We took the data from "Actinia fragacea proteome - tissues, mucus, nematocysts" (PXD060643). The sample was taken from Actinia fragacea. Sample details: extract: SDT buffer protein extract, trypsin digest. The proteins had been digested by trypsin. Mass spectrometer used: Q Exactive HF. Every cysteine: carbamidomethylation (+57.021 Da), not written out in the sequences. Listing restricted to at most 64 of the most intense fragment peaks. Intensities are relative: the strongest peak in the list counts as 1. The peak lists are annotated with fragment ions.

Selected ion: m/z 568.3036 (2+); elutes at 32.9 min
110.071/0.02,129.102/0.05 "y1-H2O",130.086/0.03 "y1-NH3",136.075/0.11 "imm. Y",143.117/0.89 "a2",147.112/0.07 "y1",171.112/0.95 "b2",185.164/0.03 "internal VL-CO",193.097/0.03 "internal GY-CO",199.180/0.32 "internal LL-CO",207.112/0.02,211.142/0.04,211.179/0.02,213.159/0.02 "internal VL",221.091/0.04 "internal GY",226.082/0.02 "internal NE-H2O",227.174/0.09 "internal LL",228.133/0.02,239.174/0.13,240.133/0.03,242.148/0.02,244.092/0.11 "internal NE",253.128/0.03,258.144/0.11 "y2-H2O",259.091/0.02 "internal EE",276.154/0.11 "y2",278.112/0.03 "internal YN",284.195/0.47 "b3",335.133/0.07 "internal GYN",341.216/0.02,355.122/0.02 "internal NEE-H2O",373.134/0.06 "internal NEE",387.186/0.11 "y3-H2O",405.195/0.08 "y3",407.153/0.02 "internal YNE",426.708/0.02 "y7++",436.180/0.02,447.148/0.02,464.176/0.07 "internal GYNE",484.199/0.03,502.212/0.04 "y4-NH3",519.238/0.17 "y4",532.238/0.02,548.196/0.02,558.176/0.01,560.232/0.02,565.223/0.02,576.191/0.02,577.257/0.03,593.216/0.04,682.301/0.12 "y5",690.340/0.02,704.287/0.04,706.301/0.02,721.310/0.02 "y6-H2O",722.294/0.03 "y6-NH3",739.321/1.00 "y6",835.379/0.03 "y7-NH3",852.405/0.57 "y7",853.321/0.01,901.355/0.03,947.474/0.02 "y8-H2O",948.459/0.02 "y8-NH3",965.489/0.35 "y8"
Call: AVLLGYNEEK, firm, 99%
PTMs: none | Molecular formula: C51H82N12O17 | Calculated mass: 1134.5921 Da | Precursor error: +0.5 ppm | Share of listed intensity explained: 90% | Order not shown by the fragments: A1-V2